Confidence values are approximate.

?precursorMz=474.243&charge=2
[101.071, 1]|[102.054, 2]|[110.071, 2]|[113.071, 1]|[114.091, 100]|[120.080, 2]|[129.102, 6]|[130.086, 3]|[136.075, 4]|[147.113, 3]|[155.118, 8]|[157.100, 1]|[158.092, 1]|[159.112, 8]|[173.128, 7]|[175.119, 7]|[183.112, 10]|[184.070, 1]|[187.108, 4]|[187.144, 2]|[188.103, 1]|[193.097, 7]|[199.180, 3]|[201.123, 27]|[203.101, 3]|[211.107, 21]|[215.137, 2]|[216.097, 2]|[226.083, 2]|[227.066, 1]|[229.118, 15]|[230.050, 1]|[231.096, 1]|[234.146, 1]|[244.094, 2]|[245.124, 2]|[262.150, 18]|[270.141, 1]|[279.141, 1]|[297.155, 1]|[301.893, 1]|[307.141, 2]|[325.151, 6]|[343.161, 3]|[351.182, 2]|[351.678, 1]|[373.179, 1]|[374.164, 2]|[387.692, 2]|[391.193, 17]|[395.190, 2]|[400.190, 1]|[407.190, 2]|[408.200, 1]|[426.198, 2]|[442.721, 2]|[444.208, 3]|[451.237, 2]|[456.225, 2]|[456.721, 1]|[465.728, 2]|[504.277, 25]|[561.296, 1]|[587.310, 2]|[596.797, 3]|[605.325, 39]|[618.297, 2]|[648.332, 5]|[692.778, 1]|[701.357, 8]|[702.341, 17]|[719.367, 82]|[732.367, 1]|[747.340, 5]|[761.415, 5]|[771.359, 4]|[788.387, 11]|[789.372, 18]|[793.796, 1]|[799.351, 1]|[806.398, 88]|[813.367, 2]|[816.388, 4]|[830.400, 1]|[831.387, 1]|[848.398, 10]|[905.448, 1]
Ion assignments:
y1 175.119
y2 262.150
y3 391.193
y4 504.277
y5 605.325
y6 719.367
y7 806.398
b2 229.118
b3 343.161
b4 444.208
y1-NH3 158.092
y2-NH3 245.124
y3-H2O 373.179
y3-NH3 374.164
y5-H2O 587.310
y6-H2O 701.357
y6-NH3 702.341
y6-H2O^2 351.182
y7-H2O 788.387
y7-NH3 789.372
y7-NH3^2 395.190
b2-H2O 211.107
b3-H2O 325.151
b4-H2O 426.198
a1 114.091
a2 201.123
precursor-NH3^2 465.728
int. TL-CO 187.144
int. NT-CO 188.103
int. TL 215.137
int. NT 216.097
immonium E 102.054
Suggested sequence: [+42.0106]-VSNTLESR (0.99)
Elemental formula: C38H66N12O16 | Explained intensity: 78% | Residues the ladder does not order: none

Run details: The sample was obtained from Homo sapiens. The digestion used trypsin. The spectra were recorded with HCD fragmentation.